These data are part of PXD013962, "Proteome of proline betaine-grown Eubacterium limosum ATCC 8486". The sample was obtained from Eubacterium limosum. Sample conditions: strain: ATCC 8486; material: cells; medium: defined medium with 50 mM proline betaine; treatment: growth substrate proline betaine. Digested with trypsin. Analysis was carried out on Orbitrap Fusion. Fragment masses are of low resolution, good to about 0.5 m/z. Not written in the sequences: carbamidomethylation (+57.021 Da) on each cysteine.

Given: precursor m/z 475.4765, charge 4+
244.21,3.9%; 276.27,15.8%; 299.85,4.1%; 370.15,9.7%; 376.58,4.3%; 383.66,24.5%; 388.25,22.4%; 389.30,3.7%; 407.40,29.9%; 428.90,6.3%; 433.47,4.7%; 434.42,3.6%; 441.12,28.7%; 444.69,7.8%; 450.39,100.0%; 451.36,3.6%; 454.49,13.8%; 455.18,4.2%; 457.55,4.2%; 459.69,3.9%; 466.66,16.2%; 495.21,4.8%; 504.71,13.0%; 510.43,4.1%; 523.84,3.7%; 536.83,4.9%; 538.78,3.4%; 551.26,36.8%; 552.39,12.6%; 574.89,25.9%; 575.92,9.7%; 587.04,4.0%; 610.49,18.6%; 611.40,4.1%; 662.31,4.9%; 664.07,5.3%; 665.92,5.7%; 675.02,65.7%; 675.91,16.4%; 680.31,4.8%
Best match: HMILSHHYEAEYGSPK
How sure: confident
Calculated mass: 1897.8781 Da | Precursor mass error: -0.6 ppm | Share of listed intensity explained: 76% | Cleavages seen: 7 of 15 | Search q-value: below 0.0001 | Precursor neutral mass: 1897.877 Da | Residues the ladder does not order: H1-L4, S5-Y8, G13-S14, P15-K16
What each peak is: 450.39 -> b11(3+), 675.02 -> b11(2+), 551.26 -> y5, 407.40 -> b10(3+), 441.12 -> y8(2+), 574.89 -> b9(2+), 383.66 -> b9(3+), 388.25 -> y4, 610.49 -> b10(2+), 276.27 -> y5(2+), 504.71 -> b12(3+), 552.39 -> y5 M+1, 370.15 -> y4-18, 662.31 -> y6-18, 680.31 -> y6, 495.21 -> b4, 510.43 -> b8(2+), 244.21 -> y2, 389.30 -> y4 M+1